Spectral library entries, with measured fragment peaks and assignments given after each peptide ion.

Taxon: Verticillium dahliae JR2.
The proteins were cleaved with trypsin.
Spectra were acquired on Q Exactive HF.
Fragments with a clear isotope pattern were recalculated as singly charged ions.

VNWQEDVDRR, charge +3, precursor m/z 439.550
120.081 19
129.103 24
130.065 17
136.076 40
154.123 14
159.092 43 immonium W
160.042 9
166.114 28 y2++
169.097 19
170.061 18
172.133 45
175.119 44 y1
197.092 11 b2-NH3
207.113 9
214.121 17 b2
273.133 13 int NW-CO
284.104 9
296.131 10
298.117 9
301.129 8 int NW
313.209 5 y2-H2O
330.674 9 y5++
331.220 44 y2
395.193 10 y6++
405.151 9
406.139 7
429.221 5 y3-NH3
450.217 12 y7-H2O++
535.240 5
543.753 9 y8-NH3++
545.317 40 y4
643.326 12
772.356 10 y6-NH3
883.397 5
900.418 29 y7-NH3
900.428 8
917.446 37 y7
1103.525 100 y8
1200.541 58 y9-NH3
1217.568 88 y9
Assignment confidence: high